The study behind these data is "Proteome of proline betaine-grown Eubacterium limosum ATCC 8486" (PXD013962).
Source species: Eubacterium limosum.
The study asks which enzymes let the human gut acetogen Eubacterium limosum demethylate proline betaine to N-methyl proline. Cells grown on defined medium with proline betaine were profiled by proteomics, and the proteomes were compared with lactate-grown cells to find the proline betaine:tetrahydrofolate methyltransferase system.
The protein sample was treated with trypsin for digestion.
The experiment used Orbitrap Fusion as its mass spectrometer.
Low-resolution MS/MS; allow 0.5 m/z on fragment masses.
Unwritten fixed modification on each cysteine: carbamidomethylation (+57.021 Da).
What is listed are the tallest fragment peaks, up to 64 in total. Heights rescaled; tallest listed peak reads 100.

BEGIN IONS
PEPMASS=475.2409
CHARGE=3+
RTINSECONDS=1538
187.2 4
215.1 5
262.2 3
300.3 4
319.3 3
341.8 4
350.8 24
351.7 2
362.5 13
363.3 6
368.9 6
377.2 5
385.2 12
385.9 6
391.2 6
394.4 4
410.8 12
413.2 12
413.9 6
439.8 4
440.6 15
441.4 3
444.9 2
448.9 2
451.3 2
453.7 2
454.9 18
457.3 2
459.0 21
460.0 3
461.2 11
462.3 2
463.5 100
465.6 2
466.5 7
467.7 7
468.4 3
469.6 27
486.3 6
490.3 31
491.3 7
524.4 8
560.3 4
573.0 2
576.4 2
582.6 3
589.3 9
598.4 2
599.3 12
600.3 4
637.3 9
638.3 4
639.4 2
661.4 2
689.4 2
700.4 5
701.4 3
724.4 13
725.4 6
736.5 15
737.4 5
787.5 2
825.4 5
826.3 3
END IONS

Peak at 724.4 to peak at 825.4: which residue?
A gap of 101.0 fits threonine (T), residue mass 101.0.

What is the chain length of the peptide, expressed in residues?
It contains 12 residues.

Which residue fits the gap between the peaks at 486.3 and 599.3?
The spacing of 113.0 matches leucine or isoleucine (L/I), whose residue mass is 113.1.

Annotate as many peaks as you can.
262.2 -> y2 +DK, 377.2 -> y3 +D, 490.3 -> y4 +I, 637.3 -> y5 +F, 724.4 -> y6 +S, 362.5 -> y6²⁺, 825.4 -> y7 +T, 413.2 -> y7²⁺, 486.3 -> b4, 599.3 -> b5 +I, 700.4 -> b6 +T, 350.8 -> b6²⁺, 787.5 -> b7 +S, 524.4 -> b9²⁺ +FI, 385.2 -> b7-H2O²⁺, 459.0 -> b8-H2O²⁺, 461.2 -> y8-NH3²⁺ or y8-H2O²⁺, 491.3 -> y4+i, 600.3 -> b5+i, 638.3 -> y5+i, 701.4 -> b6+i, 725.4 -> y6+i, 826.3 -> y7+i

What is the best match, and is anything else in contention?
RAEEITSFIDDK
Reliability: very high

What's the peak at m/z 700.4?
The ion observed at m/z 700.4 is b6. It represents the first 6 residues (RAEEIT), charge 1+.

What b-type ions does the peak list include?
b4, b5, b6, b7 and b9.

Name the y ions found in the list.
y2, y3, y4, y5, y6 and y7.

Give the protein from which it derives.
ABC transporter substrate-binding protein (PTZ04_12565, A0ABT5UQ61), residues 170 to 181; the same sequence is also encoded elsewhere (other genes: 1).